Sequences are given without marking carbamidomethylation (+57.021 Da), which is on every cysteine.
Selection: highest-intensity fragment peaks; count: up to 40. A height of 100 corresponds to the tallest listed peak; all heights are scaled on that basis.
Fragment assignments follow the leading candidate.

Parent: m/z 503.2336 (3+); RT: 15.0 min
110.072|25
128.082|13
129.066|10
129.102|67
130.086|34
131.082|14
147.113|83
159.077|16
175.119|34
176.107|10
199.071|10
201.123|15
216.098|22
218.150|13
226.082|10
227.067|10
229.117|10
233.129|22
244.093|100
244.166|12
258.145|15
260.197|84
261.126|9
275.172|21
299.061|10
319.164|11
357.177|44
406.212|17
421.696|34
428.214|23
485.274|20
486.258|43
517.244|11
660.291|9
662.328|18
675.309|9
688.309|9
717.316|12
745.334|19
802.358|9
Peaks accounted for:
- y1, 147.113
- y2, 218.150
- y3, 275.172
- y4, 406.212
- y7, 662.328
- y13²⁺, 675.309
- b2, 159.077
- b6, 660.291
- b7, 717.316
- y1-H2O, 129.102
- y1-NH3, 130.086
- y2-NH3, 201.123
- y3-NH3, 258.145
- y5-NH3, 517.244
- a2, 131.082
- internal GEG-H2O, 226.082
- internal GEG, 244.093
Suggested sequence: ASTREDGEGAQMGAK
Chance of being right: 99%
Chemical formula: C58H98N20O25S
Mass error: +3.8 ppm
Matched intensity: 49%
Cleavages seen: 8 of 14
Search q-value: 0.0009
Taxon: Caenorhabditis elegans
Residues the ladder does not order: A1-S2, T3-D6, G9-Q11

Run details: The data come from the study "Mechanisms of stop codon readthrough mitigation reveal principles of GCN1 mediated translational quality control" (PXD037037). The study covers Caenorhabditis elegans and Homo sapiens. The peptides result from digestion with trypsin. How were the spectra acquired? On Q Exactive HF, using HCD.